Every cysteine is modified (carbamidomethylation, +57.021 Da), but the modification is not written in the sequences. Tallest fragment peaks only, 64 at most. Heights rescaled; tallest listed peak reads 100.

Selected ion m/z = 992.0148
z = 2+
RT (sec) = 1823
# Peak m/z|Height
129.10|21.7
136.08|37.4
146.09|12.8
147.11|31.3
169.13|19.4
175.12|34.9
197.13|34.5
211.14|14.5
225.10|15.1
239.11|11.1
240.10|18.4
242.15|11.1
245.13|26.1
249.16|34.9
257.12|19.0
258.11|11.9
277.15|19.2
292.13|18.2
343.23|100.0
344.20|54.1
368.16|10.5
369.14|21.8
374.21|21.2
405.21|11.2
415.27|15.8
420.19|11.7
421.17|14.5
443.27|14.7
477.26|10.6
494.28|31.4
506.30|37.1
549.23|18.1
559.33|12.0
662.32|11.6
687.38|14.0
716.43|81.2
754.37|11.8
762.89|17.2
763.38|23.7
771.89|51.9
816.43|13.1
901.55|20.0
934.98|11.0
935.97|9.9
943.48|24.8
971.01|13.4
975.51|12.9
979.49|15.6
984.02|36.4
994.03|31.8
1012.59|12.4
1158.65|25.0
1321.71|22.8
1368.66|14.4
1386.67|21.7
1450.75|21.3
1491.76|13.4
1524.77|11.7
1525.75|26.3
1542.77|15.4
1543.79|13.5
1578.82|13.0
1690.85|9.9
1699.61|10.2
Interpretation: IYQQEYEQGKPLYPVK
Probability correct: 99%
Modified residues: none
Monoisotopic mass: 1982.0149 Da
Backbone bonds with an ion: 10 of 15
Protein's organism: Prevotella intermedia
Fragment ions: y(1)-H2O 129.10, imm. Y 136.08, y(1) 147.11, a(2) 249.16, b(2) 277.15, y(3) 343.23, int. PLY 374.21, b(3) 405.21, int. YQQ 420.19, int. QEY 421.17, y(4) 506.30, int. YQQE 549.23, b(5) 662.32, y(6) 716.43, y(8) 901.55, y(9)-NH3 1012.59, y(10) 1158.65, y(11) 1321.71, y(12) 1450.75, y(13) 1578.82

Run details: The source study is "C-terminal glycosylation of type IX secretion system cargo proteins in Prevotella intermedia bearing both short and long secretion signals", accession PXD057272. Species: Prevotella intermedia ATCC 25611 = DSM 20706. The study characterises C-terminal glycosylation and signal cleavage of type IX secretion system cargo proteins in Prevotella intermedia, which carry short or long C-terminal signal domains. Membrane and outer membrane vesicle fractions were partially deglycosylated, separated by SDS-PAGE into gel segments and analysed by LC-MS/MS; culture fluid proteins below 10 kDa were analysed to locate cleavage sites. The sample: strain: ATCC 25611; medium: brain-heart infusion and tryptic soy broth with hemin, vitamin K and cysteine; time: 24 h growth. The digest was prepared with trypsin. The experiment used Orbitrap Fusion Lumos as its mass spectrometer.